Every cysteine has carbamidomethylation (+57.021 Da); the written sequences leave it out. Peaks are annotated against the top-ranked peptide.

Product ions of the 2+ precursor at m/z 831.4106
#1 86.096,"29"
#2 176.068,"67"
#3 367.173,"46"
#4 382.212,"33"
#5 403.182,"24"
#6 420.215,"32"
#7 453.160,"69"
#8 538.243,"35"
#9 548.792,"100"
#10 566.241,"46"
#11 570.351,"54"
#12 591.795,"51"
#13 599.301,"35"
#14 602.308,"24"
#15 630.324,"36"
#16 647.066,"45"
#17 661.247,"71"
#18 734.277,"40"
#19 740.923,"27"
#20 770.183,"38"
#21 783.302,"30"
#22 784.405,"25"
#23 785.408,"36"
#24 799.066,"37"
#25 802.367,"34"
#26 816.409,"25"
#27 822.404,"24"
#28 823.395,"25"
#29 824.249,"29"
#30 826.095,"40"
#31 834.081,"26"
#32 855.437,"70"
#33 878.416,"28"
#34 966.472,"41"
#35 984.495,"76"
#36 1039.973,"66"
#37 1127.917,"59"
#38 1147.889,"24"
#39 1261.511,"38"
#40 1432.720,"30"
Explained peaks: {"L/I immonium": 86.096, "b4": 403.182, "internal DSSY": 453.160, "a5": 538.243, "y10 2+": 548.792, "b5": 566.241, "y11 2+": 630.324, "y7": 784.405, "p-H2O 2+": 822.404, "y8": 855.437, "b8": 878.416, "y9-NH3": 966.472}
Peptide: LDSSYLQATNHLSGR (prob. 0.90)
Mods: none
Chemical formula: C70H112N22O25
Precursor mass error: -6.2 ppm
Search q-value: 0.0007
Neutral mass: 1660.807 Da

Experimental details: Digest: trypsin. Acquired with CID fragmentation.